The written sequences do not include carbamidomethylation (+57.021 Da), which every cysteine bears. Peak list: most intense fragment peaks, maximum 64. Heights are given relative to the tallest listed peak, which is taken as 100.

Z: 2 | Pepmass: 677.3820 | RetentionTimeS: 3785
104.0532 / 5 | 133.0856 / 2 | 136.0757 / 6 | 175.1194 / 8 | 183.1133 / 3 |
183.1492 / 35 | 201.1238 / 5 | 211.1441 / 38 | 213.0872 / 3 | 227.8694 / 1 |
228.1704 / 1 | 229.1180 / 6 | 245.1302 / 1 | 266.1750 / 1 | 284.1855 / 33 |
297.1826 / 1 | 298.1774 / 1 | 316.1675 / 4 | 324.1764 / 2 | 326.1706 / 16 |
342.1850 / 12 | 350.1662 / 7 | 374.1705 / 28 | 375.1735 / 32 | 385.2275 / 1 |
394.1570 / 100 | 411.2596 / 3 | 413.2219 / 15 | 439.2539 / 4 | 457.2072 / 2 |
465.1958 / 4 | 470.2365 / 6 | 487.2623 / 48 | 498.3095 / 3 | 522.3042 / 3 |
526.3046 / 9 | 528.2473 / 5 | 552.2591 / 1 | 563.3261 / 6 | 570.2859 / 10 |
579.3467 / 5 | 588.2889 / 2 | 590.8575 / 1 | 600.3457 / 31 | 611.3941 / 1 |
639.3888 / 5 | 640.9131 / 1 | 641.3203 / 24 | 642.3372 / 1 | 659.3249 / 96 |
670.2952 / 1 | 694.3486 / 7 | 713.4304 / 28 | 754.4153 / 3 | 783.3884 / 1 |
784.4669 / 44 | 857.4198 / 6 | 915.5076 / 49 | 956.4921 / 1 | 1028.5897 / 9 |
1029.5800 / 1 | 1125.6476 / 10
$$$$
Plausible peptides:
#1 IDPLMALLPTNR - near certain
Formula: C60H104N16O17S; Theoretical neutral mass: 1352.7486 Da; Share of listed intensity explained: 41%; Backbone bonds with an ion: 8 of 11; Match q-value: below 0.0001; From protein: Kelch motif/HYR domain protein (MXAN_6245, Q1CYZ9); Residues: 624-635; Measured neutral mass: 1352.749 Da; Order taken from the database: I1-D2, P9-N11
Peak annotations: 175.1194 [y1], 487.2623 [y4], 600.3457 [y5], 713.4304 [y6], 784.4669 [y7], 915.5076 [y8], 1028.5897 [y9], 1125.6476 [y10], 563.3261 [y10^2], 229.1180 [b2], 326.1706 [b3], 439.2539 [b4], 754.4153 [b7], 470.2365 [y4-NH3], 201.1238 [a2], 298.1774 [a3], 411.2596 [a4], 316.1675 [int(LMA)], 342.1850 [int(PLM)], 413.2219 [int(PLMA)], 526.3046 [int(PLMAL)], 639.3888 [int(PLMALL)], 104.0532 [immonium M]
Probable second peptide in the scan: DPETGLGIGTMVYGDFSIR, charge 3, m/z 676.66; its peaks: 213.0872 [b2], 522.3042 [y4], 694.3486 [y6], 783.3884 [b8], 857.4198 [y7]

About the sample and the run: Taxon: Myxococcus xanthus DK 1622. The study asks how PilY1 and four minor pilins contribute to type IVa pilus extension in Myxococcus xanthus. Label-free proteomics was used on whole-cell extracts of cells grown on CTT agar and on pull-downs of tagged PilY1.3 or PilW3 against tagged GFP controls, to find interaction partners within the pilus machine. The sample: strain: DK1622 derivative. Enzymatic digestion was performed using trypsin. Instrument: Q Exactive.